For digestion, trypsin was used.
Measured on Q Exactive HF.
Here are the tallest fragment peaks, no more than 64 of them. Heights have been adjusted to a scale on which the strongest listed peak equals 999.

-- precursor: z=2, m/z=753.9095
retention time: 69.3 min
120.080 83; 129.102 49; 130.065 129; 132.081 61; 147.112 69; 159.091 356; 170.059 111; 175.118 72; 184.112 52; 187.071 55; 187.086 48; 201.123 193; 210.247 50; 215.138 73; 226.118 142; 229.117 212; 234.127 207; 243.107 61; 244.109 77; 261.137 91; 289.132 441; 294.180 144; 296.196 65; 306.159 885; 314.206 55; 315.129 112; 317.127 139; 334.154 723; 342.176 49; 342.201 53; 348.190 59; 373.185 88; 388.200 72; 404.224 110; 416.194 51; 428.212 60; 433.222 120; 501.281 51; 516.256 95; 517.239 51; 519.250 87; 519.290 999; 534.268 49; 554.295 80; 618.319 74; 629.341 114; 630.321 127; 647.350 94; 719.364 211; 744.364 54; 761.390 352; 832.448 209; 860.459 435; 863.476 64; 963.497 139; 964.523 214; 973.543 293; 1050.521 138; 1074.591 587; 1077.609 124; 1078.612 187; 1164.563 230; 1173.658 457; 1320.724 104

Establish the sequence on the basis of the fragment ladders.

From precursor m/z 753.9095 and charge 2+, the neutral mass comes to 1505.804 Da.

y series | from C-terminus | start H2O + H+ (19.018):
y1 147.112: +128.094 = K
y2 294.180: +147.068 = F
y4 519.290: +225.110 = possibly P + Q (order not shown)
y6 761.390: +242.100 = possibly N + Q (order not shown)
y8 973.543: +212.153 = possibly L/I + V (order not shown)
y9 1074.591: +101.048 = T
y10 1173.658: +99.067 = V
y11 1320.724: +147.066 = F
Interval from the last y ion to the full peptide (MH+): 186.09 = W

b series, read from the N-terminus, starting from a proton (1.007):
b2 334.154: +333.147 = possibly F + W (order not shown)
b3 433.222: +99.068 = V
b4 534.268: +101.046 = T
b5 647.350: +113.082 = L/I
b7 860.459: +213.109 = possibly G + R, or N + V (order not shown)

The complement of y 761.390 lies 99.08 from b 647.350: V
The complement of y 761.390 lies 114.03 from b 860.459: N
The complement of y 519.290 lies 128.07 from b 860.459: Q

Putting the steps together: WFVTLVNQ<gap 225.110>FK. This is not a full sequence. Mass does not tell L from I, so L stands for either.

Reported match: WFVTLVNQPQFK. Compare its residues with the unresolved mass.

- PQ: calculated 225.111, observed 225.110
Whole peptide: calculated 1505.803 Da, measured 1505.804.

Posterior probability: 99%
Fragment annotation:
mz,ion
147.112,y1+
294.180,y2+
519.290,y4+
761.390,y6+
973.543,y8+
1074.591,y9+
1173.658,y10+
1320.724,y11+
334.154,b2+
433.222,b3+
534.268,b4+
647.350,b5+
860.459,b7+
129.102,y1-H2O+
501.281,y4-H2O+
630.321,y5-NH3+
744.364,y6-NH3+
516.256,b4-H2O+
629.341,b5-H2O+
306.159,a2+
201.123,int. VT
215.138,int. TL
226.118,int. QP
243.107,int. NQ
296.196,int. VTL-H2O
314.206,int. VTL
342.176,int. VNQ
348.190,int. FVT
373.185,int. PQF
120.080,F immonium
159.091,W immonium